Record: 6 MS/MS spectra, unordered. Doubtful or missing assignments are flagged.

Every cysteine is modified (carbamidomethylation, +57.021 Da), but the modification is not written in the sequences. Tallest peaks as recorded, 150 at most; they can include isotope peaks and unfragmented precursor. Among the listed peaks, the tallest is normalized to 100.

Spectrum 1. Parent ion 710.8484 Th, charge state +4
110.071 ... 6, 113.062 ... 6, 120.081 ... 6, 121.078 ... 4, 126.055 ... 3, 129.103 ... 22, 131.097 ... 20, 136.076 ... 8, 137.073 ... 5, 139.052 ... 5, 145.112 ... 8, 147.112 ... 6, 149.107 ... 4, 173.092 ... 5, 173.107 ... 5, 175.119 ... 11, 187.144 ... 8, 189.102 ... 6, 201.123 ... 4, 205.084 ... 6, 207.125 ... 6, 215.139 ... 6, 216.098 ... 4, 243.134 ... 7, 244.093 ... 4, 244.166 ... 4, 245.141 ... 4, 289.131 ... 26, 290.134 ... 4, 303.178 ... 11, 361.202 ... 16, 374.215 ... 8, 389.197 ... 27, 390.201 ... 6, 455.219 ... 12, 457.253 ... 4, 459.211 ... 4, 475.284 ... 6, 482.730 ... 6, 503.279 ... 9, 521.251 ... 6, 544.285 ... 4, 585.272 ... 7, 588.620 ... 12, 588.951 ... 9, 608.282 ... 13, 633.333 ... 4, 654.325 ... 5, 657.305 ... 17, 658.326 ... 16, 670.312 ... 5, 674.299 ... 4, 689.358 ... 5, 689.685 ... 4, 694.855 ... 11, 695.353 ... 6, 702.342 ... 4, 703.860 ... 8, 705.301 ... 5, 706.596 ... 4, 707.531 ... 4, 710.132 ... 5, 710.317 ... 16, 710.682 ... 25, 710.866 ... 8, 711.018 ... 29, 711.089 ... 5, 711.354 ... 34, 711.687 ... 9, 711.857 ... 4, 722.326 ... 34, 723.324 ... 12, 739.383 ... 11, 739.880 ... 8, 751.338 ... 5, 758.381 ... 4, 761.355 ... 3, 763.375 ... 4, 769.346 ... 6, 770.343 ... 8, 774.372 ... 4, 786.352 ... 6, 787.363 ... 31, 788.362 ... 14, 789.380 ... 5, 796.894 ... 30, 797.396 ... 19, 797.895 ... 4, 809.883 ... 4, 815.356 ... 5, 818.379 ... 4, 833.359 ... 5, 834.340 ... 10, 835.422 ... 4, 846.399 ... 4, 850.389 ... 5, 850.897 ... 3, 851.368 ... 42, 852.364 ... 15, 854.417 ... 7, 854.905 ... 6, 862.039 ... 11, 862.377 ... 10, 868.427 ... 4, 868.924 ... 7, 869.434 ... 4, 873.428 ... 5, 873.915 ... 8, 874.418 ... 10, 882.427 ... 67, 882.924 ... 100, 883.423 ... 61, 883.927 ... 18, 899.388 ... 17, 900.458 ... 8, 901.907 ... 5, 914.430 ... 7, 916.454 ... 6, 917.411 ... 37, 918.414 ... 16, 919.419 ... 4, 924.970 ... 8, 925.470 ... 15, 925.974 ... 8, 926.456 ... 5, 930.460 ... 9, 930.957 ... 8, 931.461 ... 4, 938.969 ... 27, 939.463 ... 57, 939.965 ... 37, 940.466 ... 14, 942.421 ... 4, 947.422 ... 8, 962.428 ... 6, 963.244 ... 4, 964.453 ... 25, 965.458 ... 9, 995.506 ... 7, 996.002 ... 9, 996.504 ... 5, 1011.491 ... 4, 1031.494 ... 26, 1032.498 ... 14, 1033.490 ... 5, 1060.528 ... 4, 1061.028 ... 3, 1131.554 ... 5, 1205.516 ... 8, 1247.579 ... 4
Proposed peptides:
  TAVQHLQDRGNSVADNGLLENSM(+15.99)AQR: very high, 99%
Mods: oxidation on M23 | Matched intensity: 53% | Neutral mass: 2839.364 Da
Ions assigned: b(17) 2+ isotope 882.924, b(17) 2+ 882.427, b(17) 2+ 2nd isotope 883.423, b(18) 2+ isotope 939.463, y(7) 851.368, b(18) 2+ 2nd isotope 939.965, y(6) 722.326, y(7)-CH4SO 787.363, b(15) 2+ 796.894, b(18) 2+ 938.969, y(8) 964.453, b(15) 2+ isotope 797.396, b(17) 2+ 3rd isotope 883.927, y(6)-CH4SO 658.326, y(7) isotope 852.364, y(7)-CH4SO isotope 788.362, b(18) 2+ 3rd isotope 940.466, y(5) 608.282, b(17) 3+ 588.620, y(6) isotope 723.324, y(2) 303.178, y(1) 175.119, b(14) 2+ 739.383, b(13)-H2O 2+ 694.855, b(17)-NH3 2+ isotope 874.418, y(7)-NH3 834.340, b(18)-NH3 2+ 930.460, y(8) isotope 965.458, b(17) 3+ isotope 588.951, b(19) 2+ isotope 996.002, b(14) 2+ isotope 739.880, y(3) 374.215, b(18)-NH3 2+ isotope 930.957, b(13) 2+ 703.860, y(8)-CH4SO 900.458, b(17)-NH3 2+ 873.915, y(8)-NH3 947.422, b(19) 2+ 995.506, b(13)-H2O 2+ isotope 695.353, y(4) 521.251, imm H 110.071, y(8) 2+ 482.730, b(12) 2+ 654.325, b(19) 2+ 2nd isotope 996.504, y(6)-NH3 705.301, y(7)-H2O 833.359, b(17)-H2O 2+ 873.428, b(2) 173.092, b(6)-NH3 633.333, b(15) 2+ 2nd isotope 797.895, y(5)-CH4SO 544.285, a(3) 244.166, y(4)-CH4SO 457.253, precursor-NH3 4+ 706.596, b(18)-NH3 2+ 2nd isotope 931.461

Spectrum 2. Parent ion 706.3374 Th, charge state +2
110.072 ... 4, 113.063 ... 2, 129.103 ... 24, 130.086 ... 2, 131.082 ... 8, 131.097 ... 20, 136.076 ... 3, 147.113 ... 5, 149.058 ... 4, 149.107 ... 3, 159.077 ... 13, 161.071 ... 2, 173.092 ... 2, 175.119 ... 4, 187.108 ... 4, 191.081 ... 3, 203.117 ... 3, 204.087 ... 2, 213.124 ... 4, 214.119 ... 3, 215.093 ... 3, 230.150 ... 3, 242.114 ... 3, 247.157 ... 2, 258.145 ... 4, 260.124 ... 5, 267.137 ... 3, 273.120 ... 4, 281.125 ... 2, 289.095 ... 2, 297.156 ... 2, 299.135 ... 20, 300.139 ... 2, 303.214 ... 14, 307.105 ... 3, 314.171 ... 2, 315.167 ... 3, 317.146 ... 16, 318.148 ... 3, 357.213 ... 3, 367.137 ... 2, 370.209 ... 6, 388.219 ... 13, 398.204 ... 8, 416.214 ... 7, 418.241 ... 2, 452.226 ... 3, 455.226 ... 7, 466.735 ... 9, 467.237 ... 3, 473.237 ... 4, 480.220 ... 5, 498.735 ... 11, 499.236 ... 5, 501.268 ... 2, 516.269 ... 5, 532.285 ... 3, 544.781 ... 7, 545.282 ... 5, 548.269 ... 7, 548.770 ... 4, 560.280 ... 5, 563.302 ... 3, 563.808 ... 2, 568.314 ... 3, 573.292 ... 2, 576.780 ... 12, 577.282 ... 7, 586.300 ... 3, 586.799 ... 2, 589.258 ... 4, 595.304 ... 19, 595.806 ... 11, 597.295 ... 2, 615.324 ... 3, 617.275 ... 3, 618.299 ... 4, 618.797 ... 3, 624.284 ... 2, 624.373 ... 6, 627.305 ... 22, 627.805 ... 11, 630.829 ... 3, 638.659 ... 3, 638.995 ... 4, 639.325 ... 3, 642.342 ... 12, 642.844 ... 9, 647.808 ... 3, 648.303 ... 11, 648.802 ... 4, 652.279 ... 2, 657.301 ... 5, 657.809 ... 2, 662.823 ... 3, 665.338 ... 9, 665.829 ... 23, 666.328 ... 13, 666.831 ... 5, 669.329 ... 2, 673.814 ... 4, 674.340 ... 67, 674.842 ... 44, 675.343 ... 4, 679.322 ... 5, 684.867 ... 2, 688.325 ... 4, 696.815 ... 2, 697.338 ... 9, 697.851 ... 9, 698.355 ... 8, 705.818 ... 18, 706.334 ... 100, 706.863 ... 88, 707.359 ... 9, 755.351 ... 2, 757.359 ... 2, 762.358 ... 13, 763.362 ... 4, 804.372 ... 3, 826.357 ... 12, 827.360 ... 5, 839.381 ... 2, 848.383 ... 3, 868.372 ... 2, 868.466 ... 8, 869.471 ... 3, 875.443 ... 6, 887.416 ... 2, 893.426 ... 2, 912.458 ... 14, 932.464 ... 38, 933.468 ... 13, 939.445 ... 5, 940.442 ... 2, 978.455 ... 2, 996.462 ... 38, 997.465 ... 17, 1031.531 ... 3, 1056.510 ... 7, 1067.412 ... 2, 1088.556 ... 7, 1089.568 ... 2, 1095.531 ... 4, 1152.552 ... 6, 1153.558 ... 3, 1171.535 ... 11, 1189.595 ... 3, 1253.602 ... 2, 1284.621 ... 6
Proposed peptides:
  SATGVGIM(+15.99)M(+15.99)NDRK: very high, 99%
Mods: oxidation on M8 and oxidation on M9 | Matched intensity: 63% | From protein: Alcohol dehydrogenase class-3 (ADH2, Q96533) | Protein's organism: Arabidopsis thaliana | Neutral mass: 1410.660 Da
Ions assigned: precursor 2+ 706.334, precursor-CH4SO 2+ 674.340, precursor-CH4SO 2+ isotope 674.842, y(8)-CH4SO 932.464, y(8) 996.462, y(1)-H2O 129.103, y(11) 2+ 627.305, b(4)-H2O 299.135, y(11)-CH4SO 2+ 595.304, y(8) isotope 997.465, b(4) 317.146, y(2) 303.214, y(6)-CH4SO 762.358, y(8)-CH4SO isotope 933.468, a(5) 388.219, b(2) 159.077, y(10) 2+ 576.780, y(6) 826.357, y(11) 2+ isotope 627.805, y(11)-CH4SO 2+ isotope 595.806, y(8) 2+ 498.735, precursor-H2O 2+ isotope 697.851, y(8)-CH4SO 2+ 466.735, precursor-H2O 2+ 697.338, precursor-H2O 2+ 2nd isotope 698.355, a(2) 131.082, b(5)-H2O 398.204, b(6)-H2O 455.226, b(5) 416.214, y(10)-CH4SO 2+ 544.781, y(9) 2+ 548.269, y(10) 2+ isotope 577.282, y(10)-CH4SO 1088.556, y(10) 1152.552, y(7)-CH4SO 875.443, y(5) 679.322, y(6) isotope 827.360, y(9)-CH4SO 2+ 516.269, y(7) 939.445, b(3) 260.124, y(8) 2+ isotope 499.236, y(1) 147.113, y(10)-CH4SO 2+ isotope 545.282, precursor-CH4SO 2+ 2nd isotope 675.343, y(6)-CH4SO isotope 763.362, y(9) 1095.531, y(9) 2+ isotope 548.770, int TGV 258.145, b(6) 473.237, y(11)-H2O 2+ 618.299, y(10) isotope 1153.558, y(9)-CH4SO 1031.531, y(4) 532.285, y(5)-CH4SO 615.324, b(7)-H2O 568.314, int TGVG 315.167, y(12) 2+ 662.823, int GIM(+15.99) 318.148, int GVG 214.119, y(12)-CH4SO 2+ 630.829, y(11)-H2O 2+ isotope 618.797, b(3)-H2O 242.114, y(11)-CH4SO 1189.595, y(8)-CH4SO 2+ isotope 467.237, y(10)-CH4SO isotope 1089.568, b(12)-H2O 2+ 624.284, y(8)-H2O 978.455, y(11) 1253.602, b(4)-H2O isotope 300.139, y(7) isotope 940.442, y(1)-NH3 130.086, y(3) 418.241

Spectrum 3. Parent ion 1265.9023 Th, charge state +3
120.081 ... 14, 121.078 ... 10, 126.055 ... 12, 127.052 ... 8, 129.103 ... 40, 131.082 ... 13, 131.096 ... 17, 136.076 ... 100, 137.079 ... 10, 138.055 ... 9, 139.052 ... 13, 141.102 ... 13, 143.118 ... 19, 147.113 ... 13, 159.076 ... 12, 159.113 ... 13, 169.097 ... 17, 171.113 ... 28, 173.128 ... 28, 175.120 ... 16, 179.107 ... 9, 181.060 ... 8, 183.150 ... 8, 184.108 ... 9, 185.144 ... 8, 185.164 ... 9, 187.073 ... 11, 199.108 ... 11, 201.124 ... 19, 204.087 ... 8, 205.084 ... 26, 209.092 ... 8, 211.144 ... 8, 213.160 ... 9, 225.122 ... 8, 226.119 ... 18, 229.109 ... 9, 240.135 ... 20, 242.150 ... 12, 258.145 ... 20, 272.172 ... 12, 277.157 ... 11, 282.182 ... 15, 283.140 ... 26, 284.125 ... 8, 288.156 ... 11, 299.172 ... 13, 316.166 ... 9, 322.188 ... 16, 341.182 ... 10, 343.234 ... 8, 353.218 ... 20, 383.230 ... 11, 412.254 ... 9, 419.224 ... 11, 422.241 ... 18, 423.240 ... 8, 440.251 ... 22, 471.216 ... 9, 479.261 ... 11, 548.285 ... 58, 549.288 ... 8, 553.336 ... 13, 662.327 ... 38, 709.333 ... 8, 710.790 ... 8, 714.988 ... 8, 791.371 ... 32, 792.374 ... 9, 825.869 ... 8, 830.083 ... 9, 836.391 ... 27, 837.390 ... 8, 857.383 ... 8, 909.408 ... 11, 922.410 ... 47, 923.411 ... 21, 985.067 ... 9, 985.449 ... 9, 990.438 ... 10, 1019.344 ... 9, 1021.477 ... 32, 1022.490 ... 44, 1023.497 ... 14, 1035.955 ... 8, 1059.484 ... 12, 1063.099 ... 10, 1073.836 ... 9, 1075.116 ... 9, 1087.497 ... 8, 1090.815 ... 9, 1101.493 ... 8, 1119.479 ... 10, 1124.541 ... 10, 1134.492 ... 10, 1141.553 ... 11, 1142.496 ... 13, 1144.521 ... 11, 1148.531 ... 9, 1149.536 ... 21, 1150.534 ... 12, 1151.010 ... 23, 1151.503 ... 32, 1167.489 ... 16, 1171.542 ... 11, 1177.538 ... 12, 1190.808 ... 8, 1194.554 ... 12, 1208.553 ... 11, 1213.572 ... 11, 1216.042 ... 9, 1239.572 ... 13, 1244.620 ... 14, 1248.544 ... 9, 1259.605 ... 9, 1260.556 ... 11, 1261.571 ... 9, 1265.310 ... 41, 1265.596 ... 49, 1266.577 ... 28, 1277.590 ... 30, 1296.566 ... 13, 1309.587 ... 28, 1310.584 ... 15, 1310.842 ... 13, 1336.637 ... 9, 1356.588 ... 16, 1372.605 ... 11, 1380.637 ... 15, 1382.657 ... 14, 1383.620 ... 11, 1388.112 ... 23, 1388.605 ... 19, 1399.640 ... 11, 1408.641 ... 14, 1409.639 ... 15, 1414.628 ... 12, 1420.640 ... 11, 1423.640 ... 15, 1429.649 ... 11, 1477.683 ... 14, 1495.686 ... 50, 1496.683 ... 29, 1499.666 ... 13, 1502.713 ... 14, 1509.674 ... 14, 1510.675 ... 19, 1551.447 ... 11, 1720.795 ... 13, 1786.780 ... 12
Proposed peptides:
  SVPTGSHEGGLPNFDPQQYM(+15.99)QTMQQVMENPEFR: very high, 98%
Mods: oxidation on M20 | Matched intensity: 41% | From protein: Ankyrin repeat domain-containing protein 2B (AKR2B, Q29Q26) | Protein's organism: Arabidopsis thaliana | Neutral mass: 3794.685 Da
Ions assigned: imm Y 136.076, y(4) 548.285, b(15) 1495.686, y(7) 922.410, b(11) 1022.490, y(5) 662.327, y(8) 1021.477, y(6) 791.371, y(18) 2+ isotope 1151.503, y(10) 1277.590, b(15) isotope 1496.683, int GL 171.113, y(18) 2+ 1151.010, b(25) 2+ 1388.112, y(7) isotope 923.411, y(9) 1149.536, y(12) isotope 1510.675, int GL-CO 143.118, b(25) 2+ isotope 1388.605, y(3) 2+ 226.119, b(2)-H2O 169.097, y(2) 322.188, y(1) 175.120, y(11) isotope 1409.639, imm F 120.081, y(12) 1509.674, b(15)-H2O 1477.683, y(11) 1408.641, b(11) isotope 1023.497, int TG-CO 131.082, a(2) 159.113, b(17) 1720.795, y(18)-NH3 2+ 1142.496, y(9) isotope 1150.534, int TG 159.076, int EG 187.073, b(10) 909.408, int PT 199.108, imm Y isotope 137.079, y(6) isotope 792.374, int LP 211.144, int LP-CO 183.150, y(4) isotope 549.288

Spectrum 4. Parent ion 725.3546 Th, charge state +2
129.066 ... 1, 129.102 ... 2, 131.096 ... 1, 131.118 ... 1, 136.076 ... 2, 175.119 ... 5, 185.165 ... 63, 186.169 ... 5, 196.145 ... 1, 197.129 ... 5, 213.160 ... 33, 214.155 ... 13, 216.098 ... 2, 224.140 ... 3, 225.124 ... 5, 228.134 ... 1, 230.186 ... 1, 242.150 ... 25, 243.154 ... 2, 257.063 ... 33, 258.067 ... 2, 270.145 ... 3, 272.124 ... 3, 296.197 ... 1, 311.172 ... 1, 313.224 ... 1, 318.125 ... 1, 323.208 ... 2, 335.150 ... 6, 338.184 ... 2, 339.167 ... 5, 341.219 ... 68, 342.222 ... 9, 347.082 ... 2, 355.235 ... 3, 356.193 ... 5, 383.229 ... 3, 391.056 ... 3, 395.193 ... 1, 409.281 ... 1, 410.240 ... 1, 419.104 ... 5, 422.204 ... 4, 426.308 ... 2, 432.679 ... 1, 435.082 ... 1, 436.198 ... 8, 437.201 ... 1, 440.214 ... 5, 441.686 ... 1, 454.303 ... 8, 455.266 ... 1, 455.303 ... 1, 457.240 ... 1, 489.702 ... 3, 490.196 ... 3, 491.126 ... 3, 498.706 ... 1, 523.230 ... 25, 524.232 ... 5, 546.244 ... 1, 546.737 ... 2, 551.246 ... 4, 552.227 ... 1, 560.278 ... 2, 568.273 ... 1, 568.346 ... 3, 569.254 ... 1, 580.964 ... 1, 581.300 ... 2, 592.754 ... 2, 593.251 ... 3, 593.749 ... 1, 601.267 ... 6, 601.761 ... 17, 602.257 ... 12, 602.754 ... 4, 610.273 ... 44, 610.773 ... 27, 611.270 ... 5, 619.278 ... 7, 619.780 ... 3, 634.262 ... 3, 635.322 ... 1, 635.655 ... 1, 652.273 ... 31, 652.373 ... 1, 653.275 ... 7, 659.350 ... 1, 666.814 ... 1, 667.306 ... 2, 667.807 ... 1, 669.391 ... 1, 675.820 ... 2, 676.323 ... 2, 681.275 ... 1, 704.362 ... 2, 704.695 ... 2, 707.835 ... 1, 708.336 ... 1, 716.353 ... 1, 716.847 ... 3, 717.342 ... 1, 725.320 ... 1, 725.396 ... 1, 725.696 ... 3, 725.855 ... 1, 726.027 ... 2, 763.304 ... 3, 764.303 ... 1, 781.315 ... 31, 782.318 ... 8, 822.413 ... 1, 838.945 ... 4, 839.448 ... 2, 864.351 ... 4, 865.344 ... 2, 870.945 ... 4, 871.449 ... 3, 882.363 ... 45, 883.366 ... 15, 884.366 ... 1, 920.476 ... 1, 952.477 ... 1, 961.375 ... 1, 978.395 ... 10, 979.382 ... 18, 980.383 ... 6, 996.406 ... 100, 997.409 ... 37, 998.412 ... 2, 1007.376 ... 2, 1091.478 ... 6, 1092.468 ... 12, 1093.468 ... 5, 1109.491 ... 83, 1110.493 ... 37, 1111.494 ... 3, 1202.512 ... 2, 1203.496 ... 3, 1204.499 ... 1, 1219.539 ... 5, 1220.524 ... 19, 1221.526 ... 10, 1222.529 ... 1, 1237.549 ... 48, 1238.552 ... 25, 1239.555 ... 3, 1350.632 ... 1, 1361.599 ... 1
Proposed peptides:
  VIQLNTEESTCR: very high, 99%
Mods: only the fixed ones | Matched intensity: 83% | From protein: Mitogen-activated protein kinase kinase 1 (MKK1, Q94A06) | Protein's organism: Arabidopsis thaliana | Neutral mass: 1448.695 Da
Ions assigned: y(8) 996.406, y(9) 1109.491, b(3) 341.219, a(2) 185.165, y(10) 1237.549, y(7) 882.363, y(10)-H2O 2+ 610.273, y(8) isotope 997.409, y(9) isotope 1110.493, b(2) 213.160, y(6) 781.315, y(5) 652.273, y(10)-H2O 2+ isotope 610.773, y(10) isotope 1238.552, y(4) 523.230, int IQ 242.150, y(10)-NH3 1220.524, y(8)-NH3 979.382, y(7) isotope 883.366, int IQ-CO 214.155, y(9)-NH3 1092.468, y(10)-NH3 isotope 1221.526, y(8)-H2O 978.395, b(3) isotope 342.222, y(6) isotope 782.318, b(4) 454.303, y(3) 436.198, y(5) isotope 653.275, y(10) 2+ 619.278, y(9)-H2O 1091.478, y(8)-NH3 isotope 980.383, y(2) 335.150, int QLN 356.193, y(1) 175.119, y(4) isotope 524.232, y(10)-H2O 1219.539, y(10)-H2O 2+ 2nd isotope 611.270, y(9)-NH3 isotope 1093.468, a(2) isotope 186.169, y(7)-H2O 864.351, int IQL 355.235, y(10) 2+ isotope 619.780, y(8)-H2O 2+ 489.702, y(9) 2nd isotope 1111.494, y(5)-H2O 634.262, y(6)-H2O 763.304, b(5) 568.346, y(10) 2nd isotope 1239.555, y(8)-NH3 2+ 490.196, precursor-NH3 2+ 716.847, a(4) 426.308, y(8) 2nd isotope 998.412, y(11) 2+ 675.820, int IQ isotope 243.154, y(9)-NH3 2+ 546.737, y(11) 2+ isotope 676.323, y(11)-NH3 2+ 667.306, y(7)-H2O isotope 865.344, b(3)-H2O 323.208, int NT 216.098, y(11) 1350.632, b(6) 669.391, y(7) 2nd isotope 884.366, y(11)-H2O 2+ 666.814, y(11)-NH3 2+ isotope 667.807, a(3) 313.224, precursor-NH3 2+ isotope 717.342, b(4) isotope 455.303, precursor-H2O 2+ 716.353, int LN 228.134, y(2)-NH3 318.125, y(6)-H2O isotope 764.303, y(9)-H2O 2+ 546.244, int QLNT 457.240, y(3) isotope 437.201, y(8) 2+ 498.706, y(10)-NH3 2nd isotope 1222.529, b(6)-NH3 652.373, y(7) 2+ 441.686, y(7)-H2O 2+ 432.679

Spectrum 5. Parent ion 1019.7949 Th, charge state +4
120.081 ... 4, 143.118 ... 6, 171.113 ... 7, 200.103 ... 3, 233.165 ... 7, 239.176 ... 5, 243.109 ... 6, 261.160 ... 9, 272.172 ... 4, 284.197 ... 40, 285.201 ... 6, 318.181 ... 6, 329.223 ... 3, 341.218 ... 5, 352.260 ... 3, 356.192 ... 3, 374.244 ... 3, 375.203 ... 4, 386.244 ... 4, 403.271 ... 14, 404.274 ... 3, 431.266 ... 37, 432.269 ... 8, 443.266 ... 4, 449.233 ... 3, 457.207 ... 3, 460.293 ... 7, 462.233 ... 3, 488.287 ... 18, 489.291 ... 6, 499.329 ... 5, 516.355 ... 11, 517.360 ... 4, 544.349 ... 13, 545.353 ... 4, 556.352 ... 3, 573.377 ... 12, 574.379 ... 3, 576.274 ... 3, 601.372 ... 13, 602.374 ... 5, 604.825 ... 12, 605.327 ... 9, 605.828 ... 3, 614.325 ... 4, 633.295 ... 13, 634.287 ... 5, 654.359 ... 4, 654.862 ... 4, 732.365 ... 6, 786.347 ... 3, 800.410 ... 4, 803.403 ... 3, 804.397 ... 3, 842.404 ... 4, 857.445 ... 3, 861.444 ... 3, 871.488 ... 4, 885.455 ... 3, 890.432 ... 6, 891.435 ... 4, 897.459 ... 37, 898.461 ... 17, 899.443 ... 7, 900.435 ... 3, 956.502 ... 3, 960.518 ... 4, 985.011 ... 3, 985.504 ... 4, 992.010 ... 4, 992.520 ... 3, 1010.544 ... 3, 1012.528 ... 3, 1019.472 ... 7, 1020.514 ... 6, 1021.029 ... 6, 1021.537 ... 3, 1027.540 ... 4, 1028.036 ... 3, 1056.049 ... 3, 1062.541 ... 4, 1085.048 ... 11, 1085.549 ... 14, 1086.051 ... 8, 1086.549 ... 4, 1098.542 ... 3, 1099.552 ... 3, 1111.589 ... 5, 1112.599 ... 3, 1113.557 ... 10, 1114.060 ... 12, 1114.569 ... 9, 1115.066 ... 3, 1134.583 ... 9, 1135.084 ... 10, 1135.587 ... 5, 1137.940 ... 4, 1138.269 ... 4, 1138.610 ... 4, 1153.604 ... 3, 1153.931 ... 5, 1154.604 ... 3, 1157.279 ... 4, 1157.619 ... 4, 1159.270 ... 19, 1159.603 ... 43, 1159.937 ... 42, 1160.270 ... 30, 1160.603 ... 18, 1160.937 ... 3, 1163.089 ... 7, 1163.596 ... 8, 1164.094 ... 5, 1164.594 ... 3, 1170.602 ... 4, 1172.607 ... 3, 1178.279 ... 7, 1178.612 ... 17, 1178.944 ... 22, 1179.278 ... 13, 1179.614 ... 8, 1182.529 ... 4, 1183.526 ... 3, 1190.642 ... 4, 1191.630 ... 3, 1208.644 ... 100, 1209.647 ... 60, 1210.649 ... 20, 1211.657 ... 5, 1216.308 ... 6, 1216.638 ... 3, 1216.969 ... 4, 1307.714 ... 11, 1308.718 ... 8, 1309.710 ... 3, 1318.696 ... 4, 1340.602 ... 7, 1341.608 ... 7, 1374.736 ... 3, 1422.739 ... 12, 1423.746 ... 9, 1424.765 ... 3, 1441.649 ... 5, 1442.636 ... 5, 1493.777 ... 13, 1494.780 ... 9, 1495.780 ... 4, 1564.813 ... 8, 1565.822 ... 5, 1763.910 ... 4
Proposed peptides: unknown
Neutral mass: 4075.150 Da

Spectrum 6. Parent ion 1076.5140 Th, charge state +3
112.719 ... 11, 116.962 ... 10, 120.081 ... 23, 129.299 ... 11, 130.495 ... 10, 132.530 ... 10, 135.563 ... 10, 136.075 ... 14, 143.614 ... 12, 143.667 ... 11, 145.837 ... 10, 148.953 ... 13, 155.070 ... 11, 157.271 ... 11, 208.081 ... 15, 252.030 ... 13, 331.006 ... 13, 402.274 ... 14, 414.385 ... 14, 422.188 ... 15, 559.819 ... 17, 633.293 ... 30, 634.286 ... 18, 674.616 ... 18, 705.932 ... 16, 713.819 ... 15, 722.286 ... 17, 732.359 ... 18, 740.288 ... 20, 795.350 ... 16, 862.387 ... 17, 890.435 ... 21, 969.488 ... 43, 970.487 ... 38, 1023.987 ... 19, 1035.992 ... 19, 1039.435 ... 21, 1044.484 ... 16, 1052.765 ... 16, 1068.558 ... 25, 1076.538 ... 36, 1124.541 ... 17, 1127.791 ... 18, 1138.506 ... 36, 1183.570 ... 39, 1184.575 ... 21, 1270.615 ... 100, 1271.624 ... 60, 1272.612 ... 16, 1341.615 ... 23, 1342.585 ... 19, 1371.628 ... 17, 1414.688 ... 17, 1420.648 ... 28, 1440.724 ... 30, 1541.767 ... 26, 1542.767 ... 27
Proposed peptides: no reliable match
Neutral mass: 3226.520 Da

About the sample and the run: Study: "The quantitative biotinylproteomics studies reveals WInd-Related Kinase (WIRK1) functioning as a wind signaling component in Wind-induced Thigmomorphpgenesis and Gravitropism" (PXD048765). Species sampled: Arabidopsis thaliana. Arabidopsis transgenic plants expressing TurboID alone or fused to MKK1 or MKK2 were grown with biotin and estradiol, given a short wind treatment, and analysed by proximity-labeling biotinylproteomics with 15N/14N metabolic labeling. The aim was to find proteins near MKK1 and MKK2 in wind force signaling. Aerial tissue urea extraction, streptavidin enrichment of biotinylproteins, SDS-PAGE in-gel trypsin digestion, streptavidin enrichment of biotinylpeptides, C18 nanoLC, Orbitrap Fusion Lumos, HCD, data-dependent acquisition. Measurements were performed with Orbitrap Fusion Lumos as the instrument.